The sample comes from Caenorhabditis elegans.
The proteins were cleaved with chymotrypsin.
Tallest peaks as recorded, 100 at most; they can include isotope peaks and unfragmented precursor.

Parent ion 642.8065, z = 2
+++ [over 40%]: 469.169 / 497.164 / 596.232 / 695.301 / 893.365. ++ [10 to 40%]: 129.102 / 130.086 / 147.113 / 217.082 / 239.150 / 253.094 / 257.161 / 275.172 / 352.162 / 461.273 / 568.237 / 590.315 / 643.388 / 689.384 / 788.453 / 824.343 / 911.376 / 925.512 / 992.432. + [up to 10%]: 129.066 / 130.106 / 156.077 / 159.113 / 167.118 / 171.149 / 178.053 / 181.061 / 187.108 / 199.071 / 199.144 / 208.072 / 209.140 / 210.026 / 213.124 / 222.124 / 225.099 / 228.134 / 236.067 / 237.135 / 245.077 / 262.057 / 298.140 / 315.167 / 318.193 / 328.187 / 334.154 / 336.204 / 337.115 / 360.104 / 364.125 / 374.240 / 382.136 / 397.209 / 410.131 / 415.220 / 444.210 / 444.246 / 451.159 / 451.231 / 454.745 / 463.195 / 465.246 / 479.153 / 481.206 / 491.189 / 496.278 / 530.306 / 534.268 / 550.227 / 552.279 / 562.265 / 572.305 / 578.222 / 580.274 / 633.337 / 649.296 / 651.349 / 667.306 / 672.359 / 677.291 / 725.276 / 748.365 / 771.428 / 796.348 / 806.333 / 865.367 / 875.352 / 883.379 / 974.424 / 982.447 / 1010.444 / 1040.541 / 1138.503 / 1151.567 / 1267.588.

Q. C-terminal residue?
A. K, lysine.

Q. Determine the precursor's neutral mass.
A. Applying (m/z − 1.00728) × 2 yields 1283.598 Da.

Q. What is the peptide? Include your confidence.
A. DEDHVVESVQK
Assignment confidence: 99%
Also possible: none in contention

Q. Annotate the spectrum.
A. y1-H2O 129.102, y1-NH3 130.086, y1-H2O M+1 130.106, y1 147.113, internal-SV-CO 159.113, internal-VV-CO 171.149, internal-SV 187.108, internal-VV 199.144, internal-HV-CO 209.140, a2 217.082, internal-DH-CO 225.099, internal-VQ 228.134, internal-HV 237.135, b2 245.077, internal-DH 253.094, y2-H2O 257.161, y2 275.172, internal-SVQ 315.167, internal-VVE 328.187, internal-HVV 336.204, internal-DHV 352.162, b3 360.104, internal-EDH-H2O 364.125, y3 374.240, internal-EDH 382.136, internal-VVES 415.220, internal-ESVQ 444.210, y4-NH3 444.246, internal-DHVV 451.231, y8-NH3²⁺ 454.745, y4 461.273, internal-HVVE 465.246, a4 469.169, b4-H2O 479.153, internal-EDHV 481.206, b4 497.164, a5 568.237, y5-H2O 572.305, b5-H2O 578.222, y5 590.315, b5 596.232, a6 667.306, y6-NH3 672.359, b6-H2O 677.291, y6 689.384, b6 695.301, y7-NH3 771.428, y7 788.453, a7 796.348, b7-H2O 806.333, b7 824.343, a8 883.379, b8-H2O 893.365, b8 911.376, y8 925.512, a9 982.447, b9-H2O 992.432, b9 1010.444, y9 1040.541, b10 1138.503, y10-H2O 1151.567

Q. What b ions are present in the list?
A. b2, b3, b4, b5, b6, b7, b8, b9 and b10.

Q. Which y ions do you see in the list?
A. y1, y2, y3, y4, y5, y6, y7, y8 and y9.

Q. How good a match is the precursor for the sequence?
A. With a calculated m/z of 642.8070, the error comes to -0.7 ppm.